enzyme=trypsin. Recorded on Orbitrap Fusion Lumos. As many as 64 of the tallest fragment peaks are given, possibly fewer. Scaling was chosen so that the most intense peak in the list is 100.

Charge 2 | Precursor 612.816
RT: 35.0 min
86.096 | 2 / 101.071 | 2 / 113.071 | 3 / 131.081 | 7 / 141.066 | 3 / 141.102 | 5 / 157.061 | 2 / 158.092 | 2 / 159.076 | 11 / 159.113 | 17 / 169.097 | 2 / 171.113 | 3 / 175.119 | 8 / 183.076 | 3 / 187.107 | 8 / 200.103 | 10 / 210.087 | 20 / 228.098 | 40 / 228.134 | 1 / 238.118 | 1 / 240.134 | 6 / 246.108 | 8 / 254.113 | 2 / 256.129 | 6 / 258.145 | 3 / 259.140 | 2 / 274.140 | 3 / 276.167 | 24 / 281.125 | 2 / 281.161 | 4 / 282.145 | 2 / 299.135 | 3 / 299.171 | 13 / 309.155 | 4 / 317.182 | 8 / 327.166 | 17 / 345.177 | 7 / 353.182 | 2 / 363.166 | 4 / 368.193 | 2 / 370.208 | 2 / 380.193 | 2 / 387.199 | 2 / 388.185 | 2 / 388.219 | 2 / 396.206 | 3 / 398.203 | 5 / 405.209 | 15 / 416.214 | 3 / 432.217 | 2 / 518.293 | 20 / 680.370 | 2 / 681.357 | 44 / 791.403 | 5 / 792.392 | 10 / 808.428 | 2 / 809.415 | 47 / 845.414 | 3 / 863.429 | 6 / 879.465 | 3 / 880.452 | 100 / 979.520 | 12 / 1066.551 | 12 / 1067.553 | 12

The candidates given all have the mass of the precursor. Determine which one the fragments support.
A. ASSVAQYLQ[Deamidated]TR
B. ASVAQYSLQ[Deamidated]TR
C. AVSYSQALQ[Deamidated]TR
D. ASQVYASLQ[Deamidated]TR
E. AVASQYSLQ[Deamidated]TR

Result: A, ASSVAQYLQ[Deamidated]TR.

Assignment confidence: high, 99%
Annotation: 86.096 -> L/I immonium, 101.071 -> Q immonium, 131.081 -> a2, 141.066 -> b2-H2O, 158.092 -> y1-NH3, 159.076 -> b2, 159.113 -> SV-CO internal, 169.097 -> SV-H2O internal, 171.113 -> VA internal, 175.119 -> y1, 187.107 -> SV internal, 200.103 -> AQ internal, 228.098 -> b3-H2O, 240.134 -> SVA-H2O internal, 246.108 -> b3, 256.129 -> SSV-H2O internal, 258.145 -> SVA internal, 259.140 -> y2-NH3, 274.140 -> SSV internal, 276.167 -> y2, 299.171 -> VAQ internal, 317.182 -> a4, 327.166 -> b4-H2O, 345.177 -> b4, 363.166 -> AQY internal, 387.199 -> y3-H2O, 388.185 -> y3-NH3, 388.219 -> a5, 396.206 -> y6-H2O²⁺, 398.203 -> b5-H2O, 405.209 -> y3, 416.214 -> b5, 432.217 -> y7-NH3²⁺, 518.293 -> y4, 681.357 -> y5, 791.403 -> y6-H2O, 792.392 -> y6-NH3, 809.415 -> y6, 863.429 -> y7-NH3, 880.452 -> y7, 979.520 -> y8, 1066.551 -> y9, 1067.553 -> y9 M+1